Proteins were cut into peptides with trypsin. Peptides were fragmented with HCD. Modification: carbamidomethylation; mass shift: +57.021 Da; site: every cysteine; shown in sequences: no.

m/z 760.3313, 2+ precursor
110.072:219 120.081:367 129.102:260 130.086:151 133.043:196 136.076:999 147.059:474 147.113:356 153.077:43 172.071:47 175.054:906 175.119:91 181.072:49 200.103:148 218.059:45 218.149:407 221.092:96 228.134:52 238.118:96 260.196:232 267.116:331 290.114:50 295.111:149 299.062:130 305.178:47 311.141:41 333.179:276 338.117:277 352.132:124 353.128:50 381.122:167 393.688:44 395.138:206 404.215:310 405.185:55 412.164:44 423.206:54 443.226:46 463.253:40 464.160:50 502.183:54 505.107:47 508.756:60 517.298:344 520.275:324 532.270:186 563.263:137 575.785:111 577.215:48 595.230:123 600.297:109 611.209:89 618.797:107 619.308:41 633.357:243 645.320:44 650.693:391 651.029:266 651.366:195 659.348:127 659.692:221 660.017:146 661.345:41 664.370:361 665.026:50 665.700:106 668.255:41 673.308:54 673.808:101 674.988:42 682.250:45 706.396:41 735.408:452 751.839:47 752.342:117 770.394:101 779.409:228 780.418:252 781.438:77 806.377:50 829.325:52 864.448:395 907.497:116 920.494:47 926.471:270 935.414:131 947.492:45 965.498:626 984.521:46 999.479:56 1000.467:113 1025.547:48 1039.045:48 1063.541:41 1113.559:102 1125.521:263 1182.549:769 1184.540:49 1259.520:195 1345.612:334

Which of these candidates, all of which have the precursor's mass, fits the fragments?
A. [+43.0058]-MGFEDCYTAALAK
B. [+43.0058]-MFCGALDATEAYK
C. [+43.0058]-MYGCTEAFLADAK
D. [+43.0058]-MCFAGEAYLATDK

The answer is C. How many b and y ions match? 5 for A, 4 for B, 17 for C and 4 for D.

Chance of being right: 99%
Peak annotations: 136.08 = imm. Y | 175.05 = b1 | 1182.55 = y11 | 965.50 = y9 | 147.06 = a1 | 735.41 = y7 | 218.15 = y2 | 864.45 = y8 | 120.08 = imm. F | 664.37 = y6 | 147.11 = y1 | 517.30 = y5 | 1345.61 = y12 | 404.22 = y4 | 338.12 = b2 | 333.18 = y3 | 1125.52 = y10 | 129.10 = y1-H2O | 395.14 = b3 | 133.04 = imm. C(cam) | 381.12 = YGC internal | 130.09 = y1-NH3 | 563.26 = y10 2+ | 221.09 = YG internal | 673.31 = y12 2+ | 218.06 = GC internal | 947.49 = y9-H2O